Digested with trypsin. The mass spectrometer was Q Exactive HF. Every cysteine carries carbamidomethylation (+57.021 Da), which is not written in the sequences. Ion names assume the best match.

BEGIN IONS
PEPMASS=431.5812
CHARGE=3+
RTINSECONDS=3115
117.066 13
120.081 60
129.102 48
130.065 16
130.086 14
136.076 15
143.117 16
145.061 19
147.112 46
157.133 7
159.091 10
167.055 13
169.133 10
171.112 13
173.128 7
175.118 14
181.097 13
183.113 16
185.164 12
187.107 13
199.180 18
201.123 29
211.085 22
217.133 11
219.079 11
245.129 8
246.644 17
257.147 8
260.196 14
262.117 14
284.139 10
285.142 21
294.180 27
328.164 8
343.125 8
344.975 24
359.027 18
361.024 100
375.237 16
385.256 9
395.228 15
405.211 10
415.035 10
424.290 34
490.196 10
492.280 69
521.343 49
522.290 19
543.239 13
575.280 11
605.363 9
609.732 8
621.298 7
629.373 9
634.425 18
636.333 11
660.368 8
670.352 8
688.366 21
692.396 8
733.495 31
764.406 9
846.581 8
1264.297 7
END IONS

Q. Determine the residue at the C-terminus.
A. K, lysine.

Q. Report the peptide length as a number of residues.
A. 11 residues.

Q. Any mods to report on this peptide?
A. Nope.

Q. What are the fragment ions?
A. 147.112 = y_1 +K; 294.180 = y_2 +F; 395.228 = y_3 +T; 492.280 = y_4 +P; 246.644 = y_4²⁺; 605.363 = y_5 +I; 575.280 = b_5; 688.366 = b_6 +I; 129.102 = y_1-H2O; 130.086 = y_1-NH3; 670.352 = b_6-H2O; 660.368 = a_6; 120.081 = imm(F)

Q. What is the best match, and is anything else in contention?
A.
#1 IKDMSIIPTFK	0.99

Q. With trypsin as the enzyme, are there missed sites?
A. Missed sites: 1, after K2.

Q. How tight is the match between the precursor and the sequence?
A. Calc. m/z 431.5809, error +0.6 ppm.

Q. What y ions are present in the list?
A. y1, y2, y3, y4 and y5.